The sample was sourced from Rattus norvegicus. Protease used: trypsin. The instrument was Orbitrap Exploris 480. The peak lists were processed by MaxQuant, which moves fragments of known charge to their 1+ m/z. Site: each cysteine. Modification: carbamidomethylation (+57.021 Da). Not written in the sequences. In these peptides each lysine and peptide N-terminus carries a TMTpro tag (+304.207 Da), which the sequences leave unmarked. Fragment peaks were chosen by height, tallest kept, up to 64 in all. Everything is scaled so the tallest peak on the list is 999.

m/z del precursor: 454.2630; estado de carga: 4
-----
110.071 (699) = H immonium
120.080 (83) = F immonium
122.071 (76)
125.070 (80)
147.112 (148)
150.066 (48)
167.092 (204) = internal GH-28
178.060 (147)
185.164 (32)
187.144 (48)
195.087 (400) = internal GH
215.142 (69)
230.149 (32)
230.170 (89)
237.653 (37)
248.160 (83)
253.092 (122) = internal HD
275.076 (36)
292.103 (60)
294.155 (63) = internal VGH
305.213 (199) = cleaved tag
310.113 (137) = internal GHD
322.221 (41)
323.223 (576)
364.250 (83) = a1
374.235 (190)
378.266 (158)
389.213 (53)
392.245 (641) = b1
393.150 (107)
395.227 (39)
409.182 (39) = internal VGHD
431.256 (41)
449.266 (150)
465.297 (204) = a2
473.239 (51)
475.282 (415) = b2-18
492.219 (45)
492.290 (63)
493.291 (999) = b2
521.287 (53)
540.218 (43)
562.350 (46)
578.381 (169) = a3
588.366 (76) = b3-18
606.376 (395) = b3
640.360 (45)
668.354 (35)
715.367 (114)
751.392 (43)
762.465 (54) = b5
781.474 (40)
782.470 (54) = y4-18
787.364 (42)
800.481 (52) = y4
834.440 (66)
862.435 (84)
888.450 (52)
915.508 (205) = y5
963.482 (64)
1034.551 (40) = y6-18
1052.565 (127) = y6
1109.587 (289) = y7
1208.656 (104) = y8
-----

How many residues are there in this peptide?
The peptide has 11 residues.

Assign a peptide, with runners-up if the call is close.
STLVGHDTFTK
Confidence: high, 99%

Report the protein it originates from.
Streptavidin (P22629, Streptomyces avidinii), residues 146 to 156.

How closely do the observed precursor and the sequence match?
Calculated m/z: 454.2630; error: -0.1 ppm.

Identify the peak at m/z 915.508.
Ion: y5. m/z: 915.508. Corresponds to the last 5 residues (DTFTK), charge 1+.